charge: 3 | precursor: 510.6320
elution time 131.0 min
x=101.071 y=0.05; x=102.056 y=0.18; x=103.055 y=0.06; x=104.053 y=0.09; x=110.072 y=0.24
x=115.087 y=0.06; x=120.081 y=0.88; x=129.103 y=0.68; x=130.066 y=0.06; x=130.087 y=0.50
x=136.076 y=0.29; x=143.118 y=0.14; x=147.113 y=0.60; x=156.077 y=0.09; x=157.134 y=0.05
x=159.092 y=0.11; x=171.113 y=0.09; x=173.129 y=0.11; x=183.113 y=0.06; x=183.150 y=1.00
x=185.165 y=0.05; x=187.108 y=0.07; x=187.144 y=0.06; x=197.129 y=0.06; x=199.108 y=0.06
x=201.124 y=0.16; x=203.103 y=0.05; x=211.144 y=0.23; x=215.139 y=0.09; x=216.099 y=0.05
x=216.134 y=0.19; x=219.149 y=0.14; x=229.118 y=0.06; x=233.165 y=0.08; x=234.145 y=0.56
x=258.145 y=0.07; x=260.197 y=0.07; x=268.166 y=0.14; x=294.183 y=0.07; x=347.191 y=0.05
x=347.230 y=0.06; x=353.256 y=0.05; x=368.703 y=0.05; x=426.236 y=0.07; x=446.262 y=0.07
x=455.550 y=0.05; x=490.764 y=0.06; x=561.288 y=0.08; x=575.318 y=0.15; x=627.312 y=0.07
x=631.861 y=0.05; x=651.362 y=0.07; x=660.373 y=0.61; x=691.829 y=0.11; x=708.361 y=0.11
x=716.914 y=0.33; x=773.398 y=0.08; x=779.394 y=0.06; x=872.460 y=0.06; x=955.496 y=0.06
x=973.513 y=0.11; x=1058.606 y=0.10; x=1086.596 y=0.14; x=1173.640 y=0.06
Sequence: PLGLTVMRDVTISK (confident, 99%)
Monoisotopic mass: 1528.8647 Da | Backbone bonds with an ion: 7 of 13
Fragment annotation: {"104.05": "imm(M)", "129.10": "y(1)-18", "130.09": "y(1)-17", "143.12": "internal LG-28", "147.11": "y(1)", "171.11": "internal LG", "173.13": "internal TV-28", "183.11": "internal TV-18", "183.15": "a(2)", "187.14": "internal LT-28", "197.13": "internal LT-18", "201.12": "internal TV", "211.14": "b(2)", "215.14": "internal LT", "216.13": "y(2)-18", "234.15": "y(2)", "268.17": "b(3)", "347.23": "y(3)", "575.32": "y(10)^2+", "631.86": "y(11)^2+", "651.36": "y(12)-18^2+", "660.37": "y(12)^2+", "716.91": "y(13)^2+"}

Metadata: Organism(s): Homo sapiens. Proteins were proteolysed with trypsin. Fragmented using HCD.